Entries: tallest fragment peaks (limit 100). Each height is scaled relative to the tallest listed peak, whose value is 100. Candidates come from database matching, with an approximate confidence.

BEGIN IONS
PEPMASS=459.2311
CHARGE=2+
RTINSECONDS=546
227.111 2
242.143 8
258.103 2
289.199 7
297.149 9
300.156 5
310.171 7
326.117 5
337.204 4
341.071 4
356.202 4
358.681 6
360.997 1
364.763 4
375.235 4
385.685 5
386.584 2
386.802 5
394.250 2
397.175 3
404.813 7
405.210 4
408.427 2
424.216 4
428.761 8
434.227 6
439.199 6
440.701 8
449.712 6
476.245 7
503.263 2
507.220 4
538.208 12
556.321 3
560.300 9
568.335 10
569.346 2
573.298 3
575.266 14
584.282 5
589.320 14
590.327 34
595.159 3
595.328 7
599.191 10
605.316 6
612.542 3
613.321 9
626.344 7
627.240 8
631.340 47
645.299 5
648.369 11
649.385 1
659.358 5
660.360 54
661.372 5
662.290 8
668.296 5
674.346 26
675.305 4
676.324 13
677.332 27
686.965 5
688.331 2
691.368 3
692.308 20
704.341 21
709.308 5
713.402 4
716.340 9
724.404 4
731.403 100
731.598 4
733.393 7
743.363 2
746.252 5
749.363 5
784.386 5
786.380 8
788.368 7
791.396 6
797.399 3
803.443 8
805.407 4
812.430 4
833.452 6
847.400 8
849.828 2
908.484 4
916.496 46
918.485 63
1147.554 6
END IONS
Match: ADAALATER
Posterior probability: 98%
Mods: none | Calculated mass: 916.4614 Da | Precursor error: -15.0 ppm | Explained intensity: 21% | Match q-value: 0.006 | Source protein: M protein repeat protein (PDIGIT_LOCUS5350, A0A9W4XHY7) | Position in protein: 177-185 | Protein's organism: Periconia digitata | Precursor neutral mass: 916.448 Da | Stretches of unproven order: A1-D2, T7-E8
Peak annotations: 405.210 = y3, 424.216 = b5-H2O, 476.245 = y4, 589.320 = y5, 660.360 = y6, 713.402 = y7-H2O, 731.403 = y7, 743.363 = b8

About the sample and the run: Sampled organism(s): Periconia digitata. Recorded for this sample: strain: Y3 (CNCM I-4278); material: mycelium. The proteins underwent trypsin digestion. Mass spectrometer: timsTOF Pro.